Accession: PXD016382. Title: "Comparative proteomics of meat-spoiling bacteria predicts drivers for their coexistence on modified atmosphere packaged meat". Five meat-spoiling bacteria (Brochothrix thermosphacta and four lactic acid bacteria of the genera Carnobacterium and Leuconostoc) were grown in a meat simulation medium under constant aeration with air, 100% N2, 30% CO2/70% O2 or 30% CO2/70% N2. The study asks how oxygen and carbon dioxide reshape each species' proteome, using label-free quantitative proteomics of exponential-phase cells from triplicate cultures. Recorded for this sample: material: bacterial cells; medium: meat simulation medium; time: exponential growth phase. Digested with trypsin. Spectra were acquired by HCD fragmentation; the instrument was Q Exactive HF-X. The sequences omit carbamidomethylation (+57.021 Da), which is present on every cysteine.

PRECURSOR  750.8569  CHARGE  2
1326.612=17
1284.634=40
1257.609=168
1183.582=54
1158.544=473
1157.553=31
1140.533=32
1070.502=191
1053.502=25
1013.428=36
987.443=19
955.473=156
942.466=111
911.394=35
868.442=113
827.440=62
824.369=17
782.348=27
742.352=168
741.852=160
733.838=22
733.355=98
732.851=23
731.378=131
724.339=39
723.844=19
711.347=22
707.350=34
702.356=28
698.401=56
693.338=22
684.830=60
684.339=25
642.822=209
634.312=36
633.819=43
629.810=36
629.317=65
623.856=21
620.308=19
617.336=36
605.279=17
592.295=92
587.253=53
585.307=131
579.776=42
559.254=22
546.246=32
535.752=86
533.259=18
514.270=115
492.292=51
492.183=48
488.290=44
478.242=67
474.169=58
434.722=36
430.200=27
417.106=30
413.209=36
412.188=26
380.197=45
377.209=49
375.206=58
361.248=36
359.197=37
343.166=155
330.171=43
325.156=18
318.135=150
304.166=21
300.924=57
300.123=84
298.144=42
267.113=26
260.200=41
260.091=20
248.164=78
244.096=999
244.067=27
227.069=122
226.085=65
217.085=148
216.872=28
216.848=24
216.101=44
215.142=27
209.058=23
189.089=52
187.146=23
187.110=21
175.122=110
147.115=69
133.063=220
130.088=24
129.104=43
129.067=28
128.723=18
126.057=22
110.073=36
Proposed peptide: SETLDSHNELAER, very high, 99%
Calculated monoisotopic mass: 1499.6852 Da
Precursor error: +9.3 ppm
Explained intensity: 35%
Bond coverage: 12 of 12
Protein's organism: Carnobacterium maltaromaticum
Observed mass: 1499.699 Da
Specificity: one end was not made by the enzyme
Residues whose order the peaks leave open: none
Peaks accounted for:
immonium H: 110.07
y1: 175.12
a2: 189.09
b2: 217.09
b3-18: 300.12
y2: 304.17
b3: 318.14
internal TLD: 330.17
y3: 375.21
b4-18: 413.21
y7(2+): 434.72
y8(2+): 478.24
y4: 488.29
y9(2+): 535.75
b5: 546.25
y10(2+): 592.30
y5: 617.34
y11-18(2+): 633.82
y11-17(2+): 634.31
y11(2+): 642.82
y12(2+): 707.35
y6: 731.38
parent-18(2+): 741.85
parent-17(2+): 742.35
y7: 868.44
y8: 955.47
b9: 1013.43
y9: 1070.50
y10: 1183.58
y11: 1284.63
b12: 1326.61